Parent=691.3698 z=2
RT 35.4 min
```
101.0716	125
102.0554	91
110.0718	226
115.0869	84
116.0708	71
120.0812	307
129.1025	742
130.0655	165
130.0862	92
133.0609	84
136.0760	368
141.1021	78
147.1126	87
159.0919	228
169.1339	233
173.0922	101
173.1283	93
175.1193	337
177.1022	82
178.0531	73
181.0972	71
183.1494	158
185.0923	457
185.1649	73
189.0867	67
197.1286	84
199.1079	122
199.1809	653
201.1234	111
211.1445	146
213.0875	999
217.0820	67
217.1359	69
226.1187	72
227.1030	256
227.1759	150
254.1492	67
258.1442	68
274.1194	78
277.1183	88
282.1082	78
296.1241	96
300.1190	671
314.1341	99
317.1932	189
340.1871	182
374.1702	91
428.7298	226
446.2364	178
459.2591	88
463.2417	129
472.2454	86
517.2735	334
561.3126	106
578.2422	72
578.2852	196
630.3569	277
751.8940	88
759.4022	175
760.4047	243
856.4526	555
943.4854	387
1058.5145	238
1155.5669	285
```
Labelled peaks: y1 at 175.12; y3 at 317.19; y4 at 446.24; y5 at 517.27; y6 at 630.36; y7 at 759.40; y8 at 856.45; y8++ at 428.73; y9 at 943.49; y9++ at 472.25; y10 at 1058.51; y11 at 1155.57; y11++ at 578.29; b2 at 227.18; y9-H2O++ at 463.24; a2 at 199.18; internal PDS-H2O at 282.11; internal SPE-H2O at 296.12; internal PDS at 300.12; internal SPE at 314.13; internal PEL at 340.19; E immonium at 102.06
Putative peptide: LLPDSPELAEAAR 0.99
Mods: none | Chemical formula: C60H100N16O21 | Theoretical neutral mass: 1380.7249 Da | Bond coverage: 10 of 12 | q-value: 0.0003 | Precursor neutral mass: 1380.725 Da | Residues the ladder does not order: none

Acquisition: This one is from Macrostomum lignano. Sample conditions: strain: DV1. Enzyme used for proteolysis: trypsin. Spectra from Q Exactive, fragmentation method HCD.